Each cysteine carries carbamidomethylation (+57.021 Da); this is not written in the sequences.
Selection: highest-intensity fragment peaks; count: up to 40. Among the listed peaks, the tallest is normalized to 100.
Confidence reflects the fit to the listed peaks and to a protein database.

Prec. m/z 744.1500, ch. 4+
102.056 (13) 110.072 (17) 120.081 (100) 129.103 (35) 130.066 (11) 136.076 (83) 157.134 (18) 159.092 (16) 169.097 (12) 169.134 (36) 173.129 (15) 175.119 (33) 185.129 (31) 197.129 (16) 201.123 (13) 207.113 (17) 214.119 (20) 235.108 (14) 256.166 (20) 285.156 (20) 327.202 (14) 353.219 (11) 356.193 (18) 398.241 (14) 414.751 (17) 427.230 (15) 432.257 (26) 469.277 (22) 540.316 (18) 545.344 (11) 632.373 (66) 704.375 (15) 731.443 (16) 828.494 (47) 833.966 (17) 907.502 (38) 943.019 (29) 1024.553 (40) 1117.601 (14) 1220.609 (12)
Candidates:
1. LAAAAAAAQ(+0.98)SVYAFSARPLAGGEPVSLGSLR [likely, 70%]
2. LAAAAAAAQSVYAFSARPLAGGEPVSLGSLR as its M+1 isotope [long shot, 25%]
The 1 Da shift has two readings: isotope or deamidation.
Protein match: Glutathione peroxidase 1 (GPX1, P07203) | Residues: 6-36 | Organism: Homo sapiens
Interpreted peaks, taking the likeliest candidate:
102.056 (13)[immonium E] 110.072 (17)[unknown] 120.081 (100)[immonium F] 129.103 (35)[unknown] 130.066 (11)[unknown] 136.076 (83)[immonium Y] 157.134 (18)[a2+] 159.092 (16)[unknown] 169.097 (12)[unknown] 169.134 (36)[int(PV-CO)] 173.129 (15)[int(SL-CO)] 175.119 (33)[y1+] 185.129 (31)[b2+] 197.129 (16)[int(PV)] 201.123 (13)[int(SL)] 207.113 (17)[int(YA-CO)] 214.119 (20)[int(AAA)] 235.108 (14)[int(YA)] 256.166 (20)[b3+] 285.156 (20)[int(AAAA)] 327.202 (14)[b4+] 353.219 (11)[unknown] 356.193 (18)[unknown] 398.241 (14)[b5+] 414.751 (17)[y8++] 427.230 (15)[unknown] 432.257 (26)[y4+] 469.277 (22)[b6+] 540.316 (18)[b7+] 545.344 (11)[y5+] 632.373 (66)[y6+] 704.375 (15)[unknown] 731.443 (16)[y7+] 828.494 (47)[y8+] 833.966 (17)[y17++] 907.502 (38)[y18++] 943.019 (29)[y19++] 1024.553 (40)[y20++] 1117.601 (14)[y22++] 1220.609 (12)[unknown]

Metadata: The sample material stems from Homo sapiens. Sample conditions: material: peripheral blood mononuclear cells; treatment: inflammatory stimulation; extract: nuclear proteins; method: Q Exactive LC-MS/MS. The peptides result from digestion with trypsin. Ion dissociation was performed by HCD.